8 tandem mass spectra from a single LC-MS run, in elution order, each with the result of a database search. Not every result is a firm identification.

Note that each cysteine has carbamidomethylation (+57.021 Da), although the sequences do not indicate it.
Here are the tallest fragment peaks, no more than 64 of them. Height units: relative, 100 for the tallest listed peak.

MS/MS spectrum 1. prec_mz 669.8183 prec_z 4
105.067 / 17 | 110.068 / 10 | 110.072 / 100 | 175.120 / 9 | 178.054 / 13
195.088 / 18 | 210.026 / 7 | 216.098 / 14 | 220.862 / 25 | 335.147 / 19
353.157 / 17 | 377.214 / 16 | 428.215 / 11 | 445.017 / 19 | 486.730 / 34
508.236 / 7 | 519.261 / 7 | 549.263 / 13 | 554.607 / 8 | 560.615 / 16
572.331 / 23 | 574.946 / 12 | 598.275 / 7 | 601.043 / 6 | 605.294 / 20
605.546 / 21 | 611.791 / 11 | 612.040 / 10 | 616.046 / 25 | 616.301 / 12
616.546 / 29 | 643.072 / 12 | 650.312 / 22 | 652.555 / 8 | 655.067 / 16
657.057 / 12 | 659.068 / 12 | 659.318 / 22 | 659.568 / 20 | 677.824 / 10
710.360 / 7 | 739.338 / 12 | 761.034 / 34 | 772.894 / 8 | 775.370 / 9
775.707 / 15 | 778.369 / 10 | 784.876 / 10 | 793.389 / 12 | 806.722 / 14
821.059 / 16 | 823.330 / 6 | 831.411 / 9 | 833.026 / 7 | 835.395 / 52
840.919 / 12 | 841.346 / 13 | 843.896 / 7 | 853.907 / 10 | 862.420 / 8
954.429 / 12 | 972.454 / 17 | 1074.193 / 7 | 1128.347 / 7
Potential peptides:
  SQHGESGSAIHGRQ(+0.98)GTIHGQTGDTTR [80%]
Measured neutral mass: 2675.244 Da
Peaks accounted for:
110.072,imm(H)
175.120,y_1
195.088,HG internal
216.098,b_2
335.147,b_3-H2O
353.157,b_3
377.214,y_3
486.730,y_9^2
549.263,y_5
574.946,y_16^3
616.046,y_24^4
616.301,y_24^4 isotope
616.546,y_24^4 2nd isotope
650.312,y_6
677.824,y_13-H2O^2
775.370,y_23^3
775.707,y_23^3 isotope
778.369,y_7
784.876,y_15-NH3^2
793.389,y_15^2
821.059,y_24^3
823.330,b_9-H2O
835.395,y_8
841.346,b_9
843.896,b_17-H2O^2
954.429,b_10
972.454,y_9

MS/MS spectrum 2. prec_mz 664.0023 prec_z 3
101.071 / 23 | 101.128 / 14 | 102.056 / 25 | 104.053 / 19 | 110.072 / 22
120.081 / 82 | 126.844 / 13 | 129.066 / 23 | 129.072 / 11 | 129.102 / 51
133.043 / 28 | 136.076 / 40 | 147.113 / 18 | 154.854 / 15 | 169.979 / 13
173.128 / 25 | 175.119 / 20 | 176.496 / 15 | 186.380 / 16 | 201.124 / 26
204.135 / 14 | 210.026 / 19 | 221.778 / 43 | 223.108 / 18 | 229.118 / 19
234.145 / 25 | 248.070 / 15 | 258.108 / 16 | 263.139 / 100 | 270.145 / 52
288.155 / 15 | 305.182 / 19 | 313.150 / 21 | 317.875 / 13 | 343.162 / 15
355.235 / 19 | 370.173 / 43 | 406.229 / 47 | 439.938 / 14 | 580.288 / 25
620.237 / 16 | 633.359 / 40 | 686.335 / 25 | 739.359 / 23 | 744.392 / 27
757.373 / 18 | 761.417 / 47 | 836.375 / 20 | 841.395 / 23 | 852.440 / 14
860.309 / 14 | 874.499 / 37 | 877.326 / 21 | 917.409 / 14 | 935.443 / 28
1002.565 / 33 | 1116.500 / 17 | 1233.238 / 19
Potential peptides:
  (+27.99)-KDATLEACAGALQNLTASK [75%]
  KDAT(+27.99)LEACAGALQNLTASK [10%]
Positional isomers that this scan does not fully resolve.
From protein: Plakophilin-1 (PKP1, Q13835)
Measured neutral mass: 1988.985 Da
Peaks accounted for, assuming the first:
101.071,imm(Q)
102.056,imm(E)
129.102,a_1
133.043,imm(C(cam))
147.113,y_1
234.145,y_2
270.145,b_5-H2O^2
288.155,y_3-NH3
305.182,y_3
343.162,b_3
406.229,y_4
633.359,y_6
686.335,b_6
739.359,b_7-H2O
744.392,y_7-NH3
757.373,b_7
761.417,y_7
874.499,y_8
917.409,b_8
1002.565,y_10
1116.500,b_11

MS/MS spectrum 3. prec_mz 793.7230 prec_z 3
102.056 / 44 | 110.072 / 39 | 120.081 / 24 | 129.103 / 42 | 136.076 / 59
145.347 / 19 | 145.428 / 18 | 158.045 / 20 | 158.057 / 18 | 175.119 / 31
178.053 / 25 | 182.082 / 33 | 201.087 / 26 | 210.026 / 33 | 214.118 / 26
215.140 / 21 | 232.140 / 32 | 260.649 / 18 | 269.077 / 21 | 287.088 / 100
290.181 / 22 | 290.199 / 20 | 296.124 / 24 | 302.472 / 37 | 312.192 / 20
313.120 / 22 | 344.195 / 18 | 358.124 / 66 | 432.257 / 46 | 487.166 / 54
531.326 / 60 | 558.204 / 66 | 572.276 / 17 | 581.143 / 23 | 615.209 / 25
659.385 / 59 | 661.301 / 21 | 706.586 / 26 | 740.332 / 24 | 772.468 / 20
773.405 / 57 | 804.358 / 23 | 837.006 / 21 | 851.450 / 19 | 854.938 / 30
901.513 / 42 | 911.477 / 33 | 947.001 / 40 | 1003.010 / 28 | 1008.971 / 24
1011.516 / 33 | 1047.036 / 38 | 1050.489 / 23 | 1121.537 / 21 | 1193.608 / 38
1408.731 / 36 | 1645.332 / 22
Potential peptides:
  (+27.99)-EEAEALYHSKYEELQVTVGR [90%]
Calculated mass: 2378.1390 Da
From protein: Keratin, type II cytoskeletal 2 epidermal (KRT2, P35908)
Measured neutral mass: 2378.147 Da
Peaks accounted for:
102.056,imm(E)
110.072,imm(H)
136.076,imm(Y)
158.045,b_1
175.119,y_1
201.087,EA internal
232.140,y_2
269.077,b_2-H2O
287.088,b_2
358.124,b_3
432.257,y_4
487.166,b_4
531.326,y_5
558.204,b_5
659.385,y_6
772.468,y_7
773.405,y_13^2
854.938,y_14^2
901.513,y_8
911.477,y_15^2
947.001,y_16^2
1003.010,y_17-NH3^2
1011.516,y_17^2
1047.036,y_18^2
1193.608,y_10
1408.731,y_12

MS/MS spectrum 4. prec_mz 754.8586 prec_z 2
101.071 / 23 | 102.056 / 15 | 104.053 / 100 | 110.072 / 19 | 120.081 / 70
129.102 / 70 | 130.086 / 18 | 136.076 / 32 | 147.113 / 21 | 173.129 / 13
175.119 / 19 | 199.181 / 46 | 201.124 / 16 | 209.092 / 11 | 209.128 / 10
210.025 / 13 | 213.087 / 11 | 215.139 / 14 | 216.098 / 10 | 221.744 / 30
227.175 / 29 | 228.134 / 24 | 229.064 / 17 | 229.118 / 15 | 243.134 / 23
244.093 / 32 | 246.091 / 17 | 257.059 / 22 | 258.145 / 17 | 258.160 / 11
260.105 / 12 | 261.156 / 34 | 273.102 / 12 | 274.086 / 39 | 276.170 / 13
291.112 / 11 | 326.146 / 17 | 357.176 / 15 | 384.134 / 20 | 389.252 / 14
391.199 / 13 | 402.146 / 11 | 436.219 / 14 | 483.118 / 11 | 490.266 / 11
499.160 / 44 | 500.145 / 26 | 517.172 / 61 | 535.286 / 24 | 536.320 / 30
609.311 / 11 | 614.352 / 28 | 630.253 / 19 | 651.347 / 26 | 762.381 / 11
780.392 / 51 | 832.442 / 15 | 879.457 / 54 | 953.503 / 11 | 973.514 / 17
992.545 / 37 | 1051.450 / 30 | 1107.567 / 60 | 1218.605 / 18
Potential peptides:
  (+27.99)-NMQDLVEDFKNK [40%]
Measured neutral mass: 1507.703 Da
Peaks accounted for:
101.071,imm(Q)
102.056,imm(E)
104.053,imm(M)
120.081,imm(F)
129.102,y_1-H2O
130.086,y_1-NH3
147.113,y_1
201.124,DL-CO internal
216.098,QD-CO internal
229.118,DL internal
244.093,QD internal
246.091,a_2
257.059,b_2-NH3
260.105,MQ internal
261.156,y_2
274.086,b_2
276.170,FK internal
357.176,QDL internal
384.134,b_3-H2O
389.252,y_3
391.199,DFK internal
402.146,b_3
499.160,b_4-H2O
500.145,b_4-NH3
517.172,b_4
536.320,y_4
609.311,y_10-H2O^2
630.253,b_5
651.347,y_5
762.381,y_6-H2O
780.392,y_6
879.457,y_7
992.545,y_8
1107.567,y_9
1218.605,y_10-NH3

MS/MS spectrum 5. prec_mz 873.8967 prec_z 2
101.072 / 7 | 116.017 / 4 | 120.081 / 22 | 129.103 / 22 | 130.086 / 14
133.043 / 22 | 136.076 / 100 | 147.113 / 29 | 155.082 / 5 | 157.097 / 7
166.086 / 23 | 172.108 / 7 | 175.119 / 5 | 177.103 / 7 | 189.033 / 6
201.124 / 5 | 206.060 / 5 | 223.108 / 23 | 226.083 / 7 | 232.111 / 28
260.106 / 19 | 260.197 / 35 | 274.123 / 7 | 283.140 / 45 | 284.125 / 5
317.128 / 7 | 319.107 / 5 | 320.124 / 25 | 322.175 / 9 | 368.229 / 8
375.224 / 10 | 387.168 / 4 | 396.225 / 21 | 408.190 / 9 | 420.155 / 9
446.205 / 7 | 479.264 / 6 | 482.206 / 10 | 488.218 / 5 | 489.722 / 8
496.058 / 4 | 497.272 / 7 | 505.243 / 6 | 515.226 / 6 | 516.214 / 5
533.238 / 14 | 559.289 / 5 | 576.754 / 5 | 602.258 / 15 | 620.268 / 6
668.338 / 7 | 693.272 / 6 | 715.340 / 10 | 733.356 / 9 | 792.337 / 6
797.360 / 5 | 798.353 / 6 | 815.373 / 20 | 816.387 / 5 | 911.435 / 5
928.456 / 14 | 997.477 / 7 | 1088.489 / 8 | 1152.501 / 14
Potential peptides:
  SSYPGQITGNM(+15.99)ICVGF [90%]
Calculated mass: 1745.7753 Da
From protein: Trypsin (P00761)
Measured neutral mass: 1745.779 Da
Specificity: one end was not made by the enzyme
Peaks accounted for:
101.072,imm(Q)
120.081,imm(F)
133.043,imm(C(cam))
136.076,imm(Y)
166.086,y_1
223.108,y_2
283.140,PGQ internal
317.128,CVG internal
319.107,GNM(+15.99) internal
320.124,b_3-H2O
322.175,y_3
396.225,PGQI internal
420.155,TGNM(+15.99) internal
446.205,YPGQ internal
482.206,y_4
497.272,PGQIT internal
602.258,b_6-H2O
620.268,b_6
715.340,b_7-H2O
733.356,b_7
816.387,b_8-H2O
1152.501,b_11

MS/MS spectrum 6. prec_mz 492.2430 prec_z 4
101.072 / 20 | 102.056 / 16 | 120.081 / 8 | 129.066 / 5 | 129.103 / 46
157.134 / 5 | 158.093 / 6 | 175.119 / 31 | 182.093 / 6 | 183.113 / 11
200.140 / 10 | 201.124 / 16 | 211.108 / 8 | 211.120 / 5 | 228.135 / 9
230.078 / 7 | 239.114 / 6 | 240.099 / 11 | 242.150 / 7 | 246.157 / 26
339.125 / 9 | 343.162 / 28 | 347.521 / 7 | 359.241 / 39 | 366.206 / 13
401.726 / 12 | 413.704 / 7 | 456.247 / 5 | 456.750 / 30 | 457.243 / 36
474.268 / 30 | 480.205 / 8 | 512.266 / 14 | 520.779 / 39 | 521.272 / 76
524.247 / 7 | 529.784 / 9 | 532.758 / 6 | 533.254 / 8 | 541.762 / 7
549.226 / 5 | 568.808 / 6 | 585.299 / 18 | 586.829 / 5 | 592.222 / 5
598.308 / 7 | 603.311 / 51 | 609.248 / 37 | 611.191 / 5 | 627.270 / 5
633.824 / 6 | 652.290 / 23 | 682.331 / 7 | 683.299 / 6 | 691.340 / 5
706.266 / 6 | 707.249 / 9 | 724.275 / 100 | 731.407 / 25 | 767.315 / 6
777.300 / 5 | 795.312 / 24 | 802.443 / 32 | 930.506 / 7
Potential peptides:
  LNDLEDALQQAKEDLAR with an aluminium ion in place of three protons (+23.958 Da) (unlocalised) [90%]
From protein: Keratin, type II cytoskeletal 1 (KRT1, P04264)
Measured neutral mass: 1964.943 Da
Peaks accounted for:
101.072,imm(Q)
102.056,imm(E)
158.093,y_1-NH3
175.119,y_1
200.140,a_2
211.108,b_2-NH3
228.135,b_2
230.078,ND internal
242.150,LQ internal
246.157,y_2
343.162,b_3
359.241,y_3
366.206,y_6^2
401.726,y_7^2
456.247,b_4
456.750,y_8-H2O^2
457.243,y_4-NH3
474.268,y_4
520.779,y_9-H2O^2
521.272,y_9-NH3^2
529.784,y_9^2
603.311,y_5
682.331,b_12^2
691.340,y_12^2
706.266,b_6-H2O
707.249,b_6-NH3
724.275,b_6
731.407,y_6
767.315,a_7
777.300,b_7-H2O
795.312,b_7
802.443,y_7
930.506,y_8

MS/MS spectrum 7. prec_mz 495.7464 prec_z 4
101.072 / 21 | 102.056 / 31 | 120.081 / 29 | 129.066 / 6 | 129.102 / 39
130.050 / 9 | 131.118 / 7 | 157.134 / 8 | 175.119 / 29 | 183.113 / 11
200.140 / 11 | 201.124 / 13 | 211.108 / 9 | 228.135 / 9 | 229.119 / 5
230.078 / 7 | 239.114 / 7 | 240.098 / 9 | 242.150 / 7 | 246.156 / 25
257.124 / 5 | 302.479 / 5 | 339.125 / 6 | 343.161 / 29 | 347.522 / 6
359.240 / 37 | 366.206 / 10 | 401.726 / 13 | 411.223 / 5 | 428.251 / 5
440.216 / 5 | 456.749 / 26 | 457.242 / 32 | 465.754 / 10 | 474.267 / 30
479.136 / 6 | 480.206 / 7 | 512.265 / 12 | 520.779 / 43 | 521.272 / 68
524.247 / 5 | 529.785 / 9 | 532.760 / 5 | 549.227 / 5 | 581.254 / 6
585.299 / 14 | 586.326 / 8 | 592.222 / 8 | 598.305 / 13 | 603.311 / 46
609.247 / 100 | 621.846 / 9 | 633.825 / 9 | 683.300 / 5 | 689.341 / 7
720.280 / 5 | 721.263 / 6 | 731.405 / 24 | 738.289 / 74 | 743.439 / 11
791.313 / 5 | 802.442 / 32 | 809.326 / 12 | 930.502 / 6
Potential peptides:
  LNDLEEALQQAKEDLAR + an aluminium ion in place of three protons (+23.958 Da) (site open) [90%]
From protein: Keratin, type II cytoskeletal 2 epidermal (KRT2, P35908)
Measured neutral mass: 1978.956 Da
Peaks accounted for:
101.072,imm(Q)
102.056,imm(E)
175.119,y_1
200.140,a_2
201.124,DL-CO internal
211.108,b_2-NH3
228.135,b_2
229.119,DL internal
230.078,ND internal
242.150,LQ internal
246.156,y_2
257.124,QQ internal
343.161,b_3
359.240,y_3
366.206,y_6^2
401.726,y_7^2
456.749,y_8-H2O^2
457.242,y_4-NH3
465.754,y_8^2
474.267,y_4
520.779,y_9-H2O^2
521.272,y_9-NH3^2
529.785,y_9^2
581.254,a_5
585.299,y_5-H2O
586.326,y_10^2
592.222,b_5-NH3
603.311,y_5
609.247,b_5
621.846,y_11^2
720.280,b_6-H2O
721.263,b_6-NH3
731.405,y_6
738.289,b_6
791.313,b_7-H2O
802.442,y_7
809.326,b_7
930.502,y_8

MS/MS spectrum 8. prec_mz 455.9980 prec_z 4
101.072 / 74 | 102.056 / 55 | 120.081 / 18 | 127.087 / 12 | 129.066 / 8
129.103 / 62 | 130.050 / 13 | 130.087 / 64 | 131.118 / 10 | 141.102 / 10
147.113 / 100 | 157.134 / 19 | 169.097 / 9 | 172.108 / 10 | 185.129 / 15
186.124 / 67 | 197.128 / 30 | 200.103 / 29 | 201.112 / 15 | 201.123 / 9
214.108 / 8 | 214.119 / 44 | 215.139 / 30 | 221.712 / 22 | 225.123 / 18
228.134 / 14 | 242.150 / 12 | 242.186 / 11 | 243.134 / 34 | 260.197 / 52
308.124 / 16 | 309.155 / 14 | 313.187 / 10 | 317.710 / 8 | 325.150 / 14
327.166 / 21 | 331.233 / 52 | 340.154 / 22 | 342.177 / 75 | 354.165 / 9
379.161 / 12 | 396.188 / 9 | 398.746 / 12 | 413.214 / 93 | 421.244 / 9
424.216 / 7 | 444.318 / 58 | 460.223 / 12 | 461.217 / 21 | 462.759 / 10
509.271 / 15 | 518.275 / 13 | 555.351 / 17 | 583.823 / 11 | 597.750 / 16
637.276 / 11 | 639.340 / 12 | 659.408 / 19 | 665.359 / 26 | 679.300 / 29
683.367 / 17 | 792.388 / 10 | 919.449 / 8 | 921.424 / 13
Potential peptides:
  NVQALEIELQSQLALK with an aluminium ion in place of three protons (+23.958 Da) (unlocalised) [90%]
From protein: Keratin, type I cytoskeletal 10 (KRT10, P13645)
Measured neutral mass: 1819.963 Da
Peaks accounted for:
101.072,imm(Q)
102.056,imm(E)
129.103,y_1-H2O
130.087,y_1-NH3
147.113,y_1
157.134,AL-CO internal
172.108,QA-CO internal
185.129,AL internal
186.124,a_2
200.103,QA internal
214.119,b_2
215.139,IE-CO internal
225.123,IE-H2O internal
228.134,VQ internal
242.150,LQ internal
242.186,y_2-H2O
243.134,IE internal
260.197,y_2
313.187,QAL internal
325.150,b_3-NH3
331.233,y_3
342.177,b_3
396.188,b_4-NH3
413.214,b_4
444.318,y_4
509.271,b_5-NH3
555.351,y_5-NH3
639.340,y_11-H2O^2
659.408,y_6
679.300,b_6
792.388,b_7
921.424,b_8

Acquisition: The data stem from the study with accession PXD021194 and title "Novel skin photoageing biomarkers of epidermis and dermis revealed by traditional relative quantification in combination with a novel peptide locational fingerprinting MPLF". Material from Homo sapiens was analysed. Epidermis and dermis were separated with EDTA and homogenised in 8 M urea, digested with trypsin SMART beads, reduced, alkylated, extracted with ethyl acetate and desalted on R3 resin; CSH C18 nanoLC, Q Exactive HF, data-dependent acquisition. Sample conditions: material: skin epidermis. The peptides come from proteins digested with trypsin. Fragmented by HCD.